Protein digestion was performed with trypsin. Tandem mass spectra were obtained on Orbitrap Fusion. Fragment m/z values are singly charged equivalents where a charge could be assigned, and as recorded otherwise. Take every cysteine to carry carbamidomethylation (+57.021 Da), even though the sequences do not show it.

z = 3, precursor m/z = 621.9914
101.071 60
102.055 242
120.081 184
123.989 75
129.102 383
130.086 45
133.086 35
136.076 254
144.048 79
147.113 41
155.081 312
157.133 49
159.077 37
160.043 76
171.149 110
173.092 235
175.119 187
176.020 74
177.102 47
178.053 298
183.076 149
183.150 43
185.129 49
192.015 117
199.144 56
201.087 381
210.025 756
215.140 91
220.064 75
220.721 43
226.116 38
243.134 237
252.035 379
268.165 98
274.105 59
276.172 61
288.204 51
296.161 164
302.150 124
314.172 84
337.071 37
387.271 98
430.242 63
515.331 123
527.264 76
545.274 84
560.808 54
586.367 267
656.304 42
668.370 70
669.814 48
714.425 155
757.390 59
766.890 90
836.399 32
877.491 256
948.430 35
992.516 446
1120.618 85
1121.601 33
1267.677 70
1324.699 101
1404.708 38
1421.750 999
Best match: EALEPGFKDYQAQVIR - secure
Chemical formula: C84H130N22O26
Calculated monoisotopic mass: 1862.9527 Da
Precursor mass error: -0.2 ppm
Bond coverage: 14 of 15
Stretches of unproven order: E1-A2
Assignments: immonium Q at 101.07 | a1 at 102.06 | immonium F at 120.08 | immonium Y at 136.08 | int. PG at 155.08 | int. AL-CO at 157.13 | a2 at 173.09 | y1 at 175.12 | b2-H2O at 183.08 | int. AL at 185.13 | b2 at 201.09 | int. LE-CO at 215.14 | int. LE at 243.13 | int. FK at 276.17 | y2 at 288.20 | b3-H2O at 296.16 | int. PGF at 302.15 | b3 at 314.17 | y3 at 387.27 | int. PGFK at 430.24 | y4 at 515.33 | int. PGFKD at 545.27 | y9^2+ at 560.81 | y5 at 586.37 | y6 at 714.43 | y13-H2O^2+ at 766.89 | y7 at 877.49 | y8 at 992.52 | y9 at 1120.62 | y10 at 1267.68 | y11 at 1324.70 | y12 at 1421.75